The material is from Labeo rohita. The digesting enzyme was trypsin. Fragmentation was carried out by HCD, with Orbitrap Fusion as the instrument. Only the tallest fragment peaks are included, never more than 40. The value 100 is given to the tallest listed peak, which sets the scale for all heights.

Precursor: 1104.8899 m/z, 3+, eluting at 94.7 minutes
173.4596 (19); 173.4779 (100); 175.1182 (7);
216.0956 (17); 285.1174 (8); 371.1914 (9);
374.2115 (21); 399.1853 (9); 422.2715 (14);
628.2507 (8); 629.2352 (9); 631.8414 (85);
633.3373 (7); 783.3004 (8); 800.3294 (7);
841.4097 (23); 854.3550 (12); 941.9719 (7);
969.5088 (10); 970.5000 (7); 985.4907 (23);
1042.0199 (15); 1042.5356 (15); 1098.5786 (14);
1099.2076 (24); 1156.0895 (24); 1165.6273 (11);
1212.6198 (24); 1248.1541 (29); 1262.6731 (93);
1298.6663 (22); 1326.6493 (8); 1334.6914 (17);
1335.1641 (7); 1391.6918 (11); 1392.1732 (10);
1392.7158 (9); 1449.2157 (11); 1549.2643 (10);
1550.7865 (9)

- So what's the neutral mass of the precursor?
  3311.648 Da, where the mass equals 3 times (m/z − 1.00728).

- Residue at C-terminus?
  Arginine, symbol R.

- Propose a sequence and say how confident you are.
  QSSIDDATALDLLSSEFSAVPPVKPSAPDAQR
P(correct): 99%
Competing matches: -

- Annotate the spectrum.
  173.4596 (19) ?; 173.4779 (100) ?; 175.1182 (7) y1;
216.0956 (17) b2; 285.1174 (8) b3-H2O; 371.1914 (9) ?;
374.2115 (21) y3; 399.1853 (9) b4-NH3; 422.2715 (14) internal PPVK;
628.2507 (8) b6-H2O; 629.2352 (9) b6-NH3; 631.8414 (85) y12 2+;
633.3373 (7) ?; 783.3004 (8) ?; 800.3294 (7) b8-H2O;
841.4097 (23) y8; 854.3550 (12) ?; 941.9719 (7) y18 2+;
969.5088 (10) y9; 970.5000 (7) ?; 985.4907 (23) y19 2+;
1042.0199 (15) y20 2+; 1042.5356 (15) ?; 1098.5786 (14) y21 2+;
1099.2076 (24) prec-NH3 3+; 1156.0895 (24) y22 2+; 1165.6273 (11) y11;
1212.6198 (24) y23 2+; 1248.1541 (29) y24 2+; 1262.6731 (93) y12;
1298.6663 (22) y25 2+; 1326.6493 (8) b13-NH3; 1334.6914 (17) ?;
1335.1641 (7) ?; 1391.6918 (11) y27 2+; 1392.1732 (10) ?;
1392.7158 (9) ?; 1449.2157 (11) y28 2+; 1549.2643 (10) y30 2+;
1550.7865 (9) ?

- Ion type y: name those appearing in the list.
  y1, y3, y8, y9, y11, y12, y18, y19, y20, y21, y22, y23, y24, y25, y27, y28 and y30.

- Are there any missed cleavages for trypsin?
  Count: 0.